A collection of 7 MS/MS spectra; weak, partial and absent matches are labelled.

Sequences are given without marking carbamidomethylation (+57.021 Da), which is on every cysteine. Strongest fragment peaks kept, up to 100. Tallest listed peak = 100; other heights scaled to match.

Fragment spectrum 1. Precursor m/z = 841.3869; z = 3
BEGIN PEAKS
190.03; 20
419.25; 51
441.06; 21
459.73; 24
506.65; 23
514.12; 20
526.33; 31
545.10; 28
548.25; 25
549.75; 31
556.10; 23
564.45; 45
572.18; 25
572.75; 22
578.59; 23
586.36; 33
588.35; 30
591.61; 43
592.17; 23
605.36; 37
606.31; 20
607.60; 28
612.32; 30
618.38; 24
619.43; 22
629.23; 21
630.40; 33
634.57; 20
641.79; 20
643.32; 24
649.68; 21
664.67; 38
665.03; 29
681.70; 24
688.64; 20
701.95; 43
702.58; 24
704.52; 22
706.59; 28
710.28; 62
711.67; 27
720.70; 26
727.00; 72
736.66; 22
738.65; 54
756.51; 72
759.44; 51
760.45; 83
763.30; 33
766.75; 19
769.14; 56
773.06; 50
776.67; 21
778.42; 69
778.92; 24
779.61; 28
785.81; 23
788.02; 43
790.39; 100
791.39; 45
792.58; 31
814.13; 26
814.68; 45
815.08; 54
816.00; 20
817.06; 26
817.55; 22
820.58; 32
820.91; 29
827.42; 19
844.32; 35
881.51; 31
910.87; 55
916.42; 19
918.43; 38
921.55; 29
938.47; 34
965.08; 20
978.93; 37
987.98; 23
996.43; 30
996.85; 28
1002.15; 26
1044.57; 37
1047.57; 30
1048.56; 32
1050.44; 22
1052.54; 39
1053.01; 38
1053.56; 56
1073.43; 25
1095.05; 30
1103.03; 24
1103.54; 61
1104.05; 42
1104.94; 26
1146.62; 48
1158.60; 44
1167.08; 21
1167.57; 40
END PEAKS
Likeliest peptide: no confident match
Observed mass: 2521.139 Da

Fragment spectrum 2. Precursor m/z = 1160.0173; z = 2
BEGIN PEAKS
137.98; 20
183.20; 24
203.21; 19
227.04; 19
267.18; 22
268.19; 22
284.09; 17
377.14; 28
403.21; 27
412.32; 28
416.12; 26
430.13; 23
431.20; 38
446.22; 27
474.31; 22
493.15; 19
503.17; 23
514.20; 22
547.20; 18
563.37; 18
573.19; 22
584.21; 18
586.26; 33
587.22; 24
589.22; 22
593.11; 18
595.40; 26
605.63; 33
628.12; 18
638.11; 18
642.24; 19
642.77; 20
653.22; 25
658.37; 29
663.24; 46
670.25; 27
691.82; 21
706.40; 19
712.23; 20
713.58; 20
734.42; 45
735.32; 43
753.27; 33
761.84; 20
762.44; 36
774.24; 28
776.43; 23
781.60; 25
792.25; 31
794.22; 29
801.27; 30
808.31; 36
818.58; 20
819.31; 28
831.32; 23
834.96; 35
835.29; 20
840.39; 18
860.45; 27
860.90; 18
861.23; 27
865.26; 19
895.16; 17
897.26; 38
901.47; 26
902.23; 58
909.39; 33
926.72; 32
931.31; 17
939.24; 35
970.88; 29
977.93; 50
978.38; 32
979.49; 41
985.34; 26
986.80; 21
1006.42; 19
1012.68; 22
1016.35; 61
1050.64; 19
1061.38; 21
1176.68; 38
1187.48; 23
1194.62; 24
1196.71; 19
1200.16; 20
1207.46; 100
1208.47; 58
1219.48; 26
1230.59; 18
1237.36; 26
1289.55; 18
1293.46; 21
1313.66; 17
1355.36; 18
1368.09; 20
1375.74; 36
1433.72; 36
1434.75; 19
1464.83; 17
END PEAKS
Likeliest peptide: unassigned
Observed mass: 2318.020 Da

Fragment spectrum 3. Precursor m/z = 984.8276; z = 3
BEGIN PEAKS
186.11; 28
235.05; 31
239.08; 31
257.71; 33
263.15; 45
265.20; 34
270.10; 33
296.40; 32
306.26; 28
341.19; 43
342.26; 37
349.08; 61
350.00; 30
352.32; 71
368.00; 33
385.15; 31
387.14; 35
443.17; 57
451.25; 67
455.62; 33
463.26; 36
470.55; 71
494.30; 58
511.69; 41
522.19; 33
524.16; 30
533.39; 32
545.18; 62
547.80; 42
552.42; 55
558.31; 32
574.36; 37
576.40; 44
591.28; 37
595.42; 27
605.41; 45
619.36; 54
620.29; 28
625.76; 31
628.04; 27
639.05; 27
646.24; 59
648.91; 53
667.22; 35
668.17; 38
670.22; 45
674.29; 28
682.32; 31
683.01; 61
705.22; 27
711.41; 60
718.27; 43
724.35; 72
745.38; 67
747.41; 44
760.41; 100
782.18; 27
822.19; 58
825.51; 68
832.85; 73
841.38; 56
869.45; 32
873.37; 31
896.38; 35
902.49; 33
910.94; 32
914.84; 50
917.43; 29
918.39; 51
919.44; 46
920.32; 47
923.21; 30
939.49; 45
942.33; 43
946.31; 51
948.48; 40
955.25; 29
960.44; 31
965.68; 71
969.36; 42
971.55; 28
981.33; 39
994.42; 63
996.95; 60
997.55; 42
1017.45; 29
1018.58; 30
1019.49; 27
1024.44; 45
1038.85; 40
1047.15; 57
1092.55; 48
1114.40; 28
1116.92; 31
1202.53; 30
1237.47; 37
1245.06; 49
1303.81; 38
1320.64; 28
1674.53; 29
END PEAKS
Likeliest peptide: no confident match
Observed mass: 2951.461 Da

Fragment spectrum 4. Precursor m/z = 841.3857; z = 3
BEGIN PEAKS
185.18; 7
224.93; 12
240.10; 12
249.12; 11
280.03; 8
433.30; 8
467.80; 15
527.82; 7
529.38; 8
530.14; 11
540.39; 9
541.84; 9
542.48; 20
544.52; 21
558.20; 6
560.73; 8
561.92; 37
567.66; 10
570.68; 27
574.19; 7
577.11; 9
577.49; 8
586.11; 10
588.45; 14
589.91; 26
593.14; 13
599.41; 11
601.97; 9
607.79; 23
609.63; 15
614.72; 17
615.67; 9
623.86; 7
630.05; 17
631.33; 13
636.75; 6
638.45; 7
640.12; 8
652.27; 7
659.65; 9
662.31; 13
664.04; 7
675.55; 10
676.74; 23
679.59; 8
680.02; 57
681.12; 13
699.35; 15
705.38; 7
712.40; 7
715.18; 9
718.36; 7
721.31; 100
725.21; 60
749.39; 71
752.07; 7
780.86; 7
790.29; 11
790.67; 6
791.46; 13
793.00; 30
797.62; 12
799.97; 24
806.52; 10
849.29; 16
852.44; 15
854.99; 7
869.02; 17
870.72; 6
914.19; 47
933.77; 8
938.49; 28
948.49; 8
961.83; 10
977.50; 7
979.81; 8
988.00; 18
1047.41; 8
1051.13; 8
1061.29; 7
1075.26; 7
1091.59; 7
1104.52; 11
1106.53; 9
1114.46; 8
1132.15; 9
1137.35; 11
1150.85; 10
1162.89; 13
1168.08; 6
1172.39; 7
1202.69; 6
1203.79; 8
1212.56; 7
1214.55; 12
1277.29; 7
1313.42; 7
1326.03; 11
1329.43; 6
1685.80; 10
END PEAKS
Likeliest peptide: unidentified
Observed mass: 2521.135 Da

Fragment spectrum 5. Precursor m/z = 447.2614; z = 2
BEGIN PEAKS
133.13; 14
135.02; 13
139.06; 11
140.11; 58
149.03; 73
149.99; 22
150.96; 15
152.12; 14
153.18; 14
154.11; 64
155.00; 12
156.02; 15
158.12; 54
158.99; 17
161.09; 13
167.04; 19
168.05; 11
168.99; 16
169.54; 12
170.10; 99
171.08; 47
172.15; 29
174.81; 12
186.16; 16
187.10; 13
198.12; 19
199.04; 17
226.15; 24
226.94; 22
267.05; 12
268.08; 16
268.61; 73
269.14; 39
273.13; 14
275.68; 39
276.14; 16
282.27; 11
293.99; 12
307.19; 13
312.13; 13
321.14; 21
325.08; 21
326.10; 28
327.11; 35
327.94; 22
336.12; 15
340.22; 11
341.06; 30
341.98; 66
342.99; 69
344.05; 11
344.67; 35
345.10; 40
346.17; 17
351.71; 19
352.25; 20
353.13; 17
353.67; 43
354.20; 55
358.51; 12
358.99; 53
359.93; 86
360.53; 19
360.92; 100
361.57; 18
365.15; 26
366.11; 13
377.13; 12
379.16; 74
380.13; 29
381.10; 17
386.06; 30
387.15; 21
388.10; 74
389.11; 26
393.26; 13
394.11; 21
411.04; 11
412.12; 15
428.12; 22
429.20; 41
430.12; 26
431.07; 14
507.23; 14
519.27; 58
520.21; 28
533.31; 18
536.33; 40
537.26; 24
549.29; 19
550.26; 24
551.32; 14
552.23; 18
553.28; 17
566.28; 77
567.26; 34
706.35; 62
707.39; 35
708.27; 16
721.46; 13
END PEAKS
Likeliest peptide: unassigned
Observed mass: 892.508 Da

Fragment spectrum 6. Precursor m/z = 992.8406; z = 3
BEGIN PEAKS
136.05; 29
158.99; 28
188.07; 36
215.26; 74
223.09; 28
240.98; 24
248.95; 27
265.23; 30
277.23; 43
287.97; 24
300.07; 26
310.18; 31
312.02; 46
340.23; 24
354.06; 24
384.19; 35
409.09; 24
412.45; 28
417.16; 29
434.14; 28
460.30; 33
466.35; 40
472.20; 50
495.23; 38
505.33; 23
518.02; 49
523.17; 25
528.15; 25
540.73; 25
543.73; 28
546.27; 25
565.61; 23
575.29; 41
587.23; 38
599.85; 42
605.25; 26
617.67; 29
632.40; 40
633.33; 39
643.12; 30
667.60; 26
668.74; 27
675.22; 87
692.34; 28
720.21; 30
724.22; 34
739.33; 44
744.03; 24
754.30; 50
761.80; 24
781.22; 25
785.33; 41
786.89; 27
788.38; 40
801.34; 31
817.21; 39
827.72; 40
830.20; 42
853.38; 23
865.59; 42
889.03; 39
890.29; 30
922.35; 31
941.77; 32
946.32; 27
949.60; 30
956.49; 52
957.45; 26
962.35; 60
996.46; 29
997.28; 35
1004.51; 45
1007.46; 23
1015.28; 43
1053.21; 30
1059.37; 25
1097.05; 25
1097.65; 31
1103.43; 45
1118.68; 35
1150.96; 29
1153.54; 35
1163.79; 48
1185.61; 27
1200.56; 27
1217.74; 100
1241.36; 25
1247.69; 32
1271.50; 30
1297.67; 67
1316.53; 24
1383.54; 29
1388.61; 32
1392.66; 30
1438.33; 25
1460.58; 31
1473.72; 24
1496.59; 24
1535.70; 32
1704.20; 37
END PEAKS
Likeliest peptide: unassigned
Observed mass: 2975.500 Da

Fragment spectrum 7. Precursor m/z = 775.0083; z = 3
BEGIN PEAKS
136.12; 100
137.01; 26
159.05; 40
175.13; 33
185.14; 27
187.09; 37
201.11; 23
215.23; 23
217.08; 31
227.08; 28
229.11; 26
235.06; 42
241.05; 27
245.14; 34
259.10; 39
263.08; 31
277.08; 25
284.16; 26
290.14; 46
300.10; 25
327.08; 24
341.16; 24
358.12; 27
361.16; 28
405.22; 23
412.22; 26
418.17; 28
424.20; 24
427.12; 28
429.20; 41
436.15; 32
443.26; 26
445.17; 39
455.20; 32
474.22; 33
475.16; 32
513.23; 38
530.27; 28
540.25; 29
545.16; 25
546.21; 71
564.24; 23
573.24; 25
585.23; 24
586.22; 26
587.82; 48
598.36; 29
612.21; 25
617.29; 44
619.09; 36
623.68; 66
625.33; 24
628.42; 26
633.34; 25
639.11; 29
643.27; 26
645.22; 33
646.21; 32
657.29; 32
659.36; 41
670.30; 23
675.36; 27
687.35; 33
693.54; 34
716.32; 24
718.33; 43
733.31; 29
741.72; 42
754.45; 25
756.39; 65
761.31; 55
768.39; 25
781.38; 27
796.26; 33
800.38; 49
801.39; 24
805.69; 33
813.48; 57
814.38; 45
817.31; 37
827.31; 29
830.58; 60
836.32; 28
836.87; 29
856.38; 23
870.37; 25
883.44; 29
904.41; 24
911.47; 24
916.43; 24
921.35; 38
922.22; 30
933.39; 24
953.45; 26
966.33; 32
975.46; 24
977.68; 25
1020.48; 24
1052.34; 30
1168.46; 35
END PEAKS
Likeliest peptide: SVELEEIASEPFAPCCQVEE - probable
Protein: DUF928 domain-containing protein (Tery_4586, Q10W12)
Observed mass: 2322.003 Da
Residues the ladder does not order: S1-V2, E3-L4, A8-A13, P14-C15, C16-V18
Assigned peaks: {"a2": 159.05, "b2": 187.09, "y2": 277.08, "y3-H2O": 358.12, "b4": 429.20, "a5": 530.27, "b5-H2O": 540.25, "b6": 687.35, "b7": 800.38, "b7 13C": 801.39, "b15++": 830.58, "y7": 921.35}

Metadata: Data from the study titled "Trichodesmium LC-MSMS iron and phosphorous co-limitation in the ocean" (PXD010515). The biological source of the sample is Trichodesmium erythraeum IMS101. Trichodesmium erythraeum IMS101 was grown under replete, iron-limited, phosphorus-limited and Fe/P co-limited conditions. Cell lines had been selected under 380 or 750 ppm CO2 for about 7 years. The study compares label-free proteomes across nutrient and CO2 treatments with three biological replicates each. Recorded for this sample: strain: IMS101. Enzymatic digestion was performed using trypsin. Mass spectrometer used: Orbitrap Fusion. Low-resolution MS/MS; allow 0.5 m/z on fragment masses.